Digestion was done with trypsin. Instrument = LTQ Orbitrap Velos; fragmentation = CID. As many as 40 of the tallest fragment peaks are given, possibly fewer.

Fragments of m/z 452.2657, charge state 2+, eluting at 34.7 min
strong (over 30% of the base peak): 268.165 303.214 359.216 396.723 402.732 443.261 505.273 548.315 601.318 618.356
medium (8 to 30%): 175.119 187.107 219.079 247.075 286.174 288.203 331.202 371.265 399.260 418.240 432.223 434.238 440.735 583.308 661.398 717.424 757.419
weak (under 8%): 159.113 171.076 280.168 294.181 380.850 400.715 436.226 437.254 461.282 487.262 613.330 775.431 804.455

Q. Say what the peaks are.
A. 303.21 y2 +RK; 418.24 y3 +D; 505.27 y4 +S; 618.36 y5 +L; 717.42 y6 +V; 359.22 y6++; 804.46 y7 +S; 402.73 y7++; 187.11 b2 +VS; 286.17 b3 +V; 399.26 b4 +L; 601.32 b6 +SD; 757.42 b7 +R; 487.26 y4-H2O; 268.17 b3-H2O; 583.31 b6-H2O; 159.11 a2; 371.27 a4; 443.26 precursor-H2O++

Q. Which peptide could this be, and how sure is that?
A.
#1 VSVLSDRK (prob. 0.99)